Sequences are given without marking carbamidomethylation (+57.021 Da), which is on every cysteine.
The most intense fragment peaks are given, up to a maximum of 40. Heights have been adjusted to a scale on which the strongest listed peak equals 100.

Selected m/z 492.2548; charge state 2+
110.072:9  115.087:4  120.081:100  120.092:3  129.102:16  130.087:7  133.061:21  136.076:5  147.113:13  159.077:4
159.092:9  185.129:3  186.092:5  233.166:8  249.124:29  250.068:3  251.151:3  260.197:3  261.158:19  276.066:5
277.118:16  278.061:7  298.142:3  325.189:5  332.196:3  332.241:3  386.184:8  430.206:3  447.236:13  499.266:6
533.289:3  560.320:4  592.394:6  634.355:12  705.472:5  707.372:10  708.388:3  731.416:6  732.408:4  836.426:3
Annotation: 147.113 [y1]; 261.158 [y2]; 447.236 [y3]; 560.320 [y4]; 836.426 [y6]; 277.118 [b2]; 129.102 [y1-18]; 130.087 [y1-17]; 430.206 [y3-17]; 249.124 [a2]; 120.081 [imm. F]; 159.092 [imm. W]
Best hit: FEFLWNK (0.99)
Chemical formula: C50H66N10O11 | Calculated mass: 982.4913 Da | Error: +3.9 ppm | Bonds covered: 6 of 6 | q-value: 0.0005

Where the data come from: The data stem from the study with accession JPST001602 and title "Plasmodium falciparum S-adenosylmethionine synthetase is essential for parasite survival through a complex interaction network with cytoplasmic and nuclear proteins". The peptides result from digestion with trypsin. MS/MS fragmentation: HCD.